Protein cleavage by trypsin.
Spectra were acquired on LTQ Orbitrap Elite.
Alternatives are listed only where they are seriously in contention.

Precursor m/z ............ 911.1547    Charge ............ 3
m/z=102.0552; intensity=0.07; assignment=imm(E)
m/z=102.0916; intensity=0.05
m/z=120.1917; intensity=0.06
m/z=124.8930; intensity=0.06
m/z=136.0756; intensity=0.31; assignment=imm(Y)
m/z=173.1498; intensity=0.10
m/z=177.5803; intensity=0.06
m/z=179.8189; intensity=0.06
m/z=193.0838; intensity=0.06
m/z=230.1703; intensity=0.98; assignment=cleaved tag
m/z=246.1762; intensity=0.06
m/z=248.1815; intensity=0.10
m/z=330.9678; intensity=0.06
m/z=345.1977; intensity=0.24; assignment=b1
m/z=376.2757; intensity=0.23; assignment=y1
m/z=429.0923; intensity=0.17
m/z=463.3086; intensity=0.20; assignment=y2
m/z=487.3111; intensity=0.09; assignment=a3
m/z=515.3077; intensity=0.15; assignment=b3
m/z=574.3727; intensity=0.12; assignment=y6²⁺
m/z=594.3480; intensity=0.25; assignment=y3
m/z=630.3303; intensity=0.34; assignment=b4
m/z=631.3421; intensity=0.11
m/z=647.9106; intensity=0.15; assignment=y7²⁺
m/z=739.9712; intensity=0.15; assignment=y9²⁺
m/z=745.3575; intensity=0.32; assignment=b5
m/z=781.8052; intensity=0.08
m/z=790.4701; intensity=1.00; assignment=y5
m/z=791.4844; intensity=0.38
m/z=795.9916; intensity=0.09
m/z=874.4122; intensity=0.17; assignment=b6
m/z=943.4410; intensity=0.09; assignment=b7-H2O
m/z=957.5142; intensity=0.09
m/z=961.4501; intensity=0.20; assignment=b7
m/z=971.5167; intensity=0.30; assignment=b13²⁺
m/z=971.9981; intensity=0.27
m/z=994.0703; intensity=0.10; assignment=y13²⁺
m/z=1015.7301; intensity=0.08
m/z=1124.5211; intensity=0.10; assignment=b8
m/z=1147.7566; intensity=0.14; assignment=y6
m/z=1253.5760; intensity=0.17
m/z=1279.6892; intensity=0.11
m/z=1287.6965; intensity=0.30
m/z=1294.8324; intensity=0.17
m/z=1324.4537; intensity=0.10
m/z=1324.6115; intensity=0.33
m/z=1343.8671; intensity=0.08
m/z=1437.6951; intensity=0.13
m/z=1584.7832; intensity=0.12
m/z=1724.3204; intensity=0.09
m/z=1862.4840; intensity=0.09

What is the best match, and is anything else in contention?
[+229.1629]-DGIDDESYEAIFK[+229.1629]PVMSK[+229.1629] (prob. 0.99)

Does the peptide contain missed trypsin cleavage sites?
Missed cleavages: none.

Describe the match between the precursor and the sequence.
Expected m/z 911.1538; deviation +1.0 ppm.

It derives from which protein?
Histone deacetylase 1 (Hdac1, Q4QQW4), residues 230 to 247 (other genes whose proteins hold it: 1).

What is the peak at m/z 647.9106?
The ion y7²⁺ gives the peak at m/z 647.9106; it corresponds to the last 7 residues (FKPVMSK), charge 2+.